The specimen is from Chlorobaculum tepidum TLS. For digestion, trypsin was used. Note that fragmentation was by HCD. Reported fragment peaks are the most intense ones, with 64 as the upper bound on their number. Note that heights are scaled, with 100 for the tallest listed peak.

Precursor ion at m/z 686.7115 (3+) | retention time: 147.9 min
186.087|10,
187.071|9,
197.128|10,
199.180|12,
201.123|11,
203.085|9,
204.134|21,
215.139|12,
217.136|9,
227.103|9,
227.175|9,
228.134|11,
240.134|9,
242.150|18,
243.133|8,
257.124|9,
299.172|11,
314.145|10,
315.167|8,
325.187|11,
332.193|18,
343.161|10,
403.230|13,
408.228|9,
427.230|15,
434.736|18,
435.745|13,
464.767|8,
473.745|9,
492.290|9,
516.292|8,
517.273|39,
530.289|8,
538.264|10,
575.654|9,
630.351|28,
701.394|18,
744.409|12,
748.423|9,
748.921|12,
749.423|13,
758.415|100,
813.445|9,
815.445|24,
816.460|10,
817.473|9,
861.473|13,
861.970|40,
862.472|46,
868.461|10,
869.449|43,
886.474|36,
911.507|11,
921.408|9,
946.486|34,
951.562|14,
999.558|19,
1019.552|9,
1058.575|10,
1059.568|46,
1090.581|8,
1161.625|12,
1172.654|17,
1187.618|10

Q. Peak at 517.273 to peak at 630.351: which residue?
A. gap=113.078; residue=leucine or isoleucine (L/I); residue mass=113.084

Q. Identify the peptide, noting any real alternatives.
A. KKIENMAMLLQGAINAQGK
Reliability: high
Also possible: -

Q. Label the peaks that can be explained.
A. 204.134 -> y2 +GK, 332.193 -> y3 +Q, 403.230 -> y4 +A, 517.273 -> y5 +N, 630.351 -> y6 +I, 701.394 -> y7 +A, 758.415 -> y8 +G, 886.474 -> y9 +Q, 999.558 -> y10 +L, 744.409 -> b6, 815.445 -> b7 +A, 408.228 -> b7++, 946.486 -> b8 +M, 473.745 -> b8++, 1059.568 -> b9 +L, 530.289 -> b9++, 1172.654 -> b10 +L, 315.167 -> y3-NH3, 869.449 -> y9-NH3, 186.087 -> int(QG), 199.180 -> int(LL-CO), 203.085 -> int(MA), 215.139 -> int(IE-CO), 227.175 -> int(LL), 228.134 -> int(IN), 242.150 -> int(LQ), 243.133 -> int(IE), 257.124 -> int(QGA), 299.172 -> int(LQG), 314.145 -> int(NAQ), 427.230 -> int(INAQ)

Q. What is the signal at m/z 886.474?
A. The peak at m/z 886.474 is the ion y9, which here means the last 9 residues (QGAINAQGK), charge 1+.

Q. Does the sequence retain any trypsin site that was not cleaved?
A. Uncut after K1 and K2; total 2.

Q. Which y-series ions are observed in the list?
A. y2, y3, y4, y5, y6, y7, y8, y9 and y10.

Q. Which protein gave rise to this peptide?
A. ATP phosphoribosyltransferase (hisG, Q8KB10), residues 203 to 221.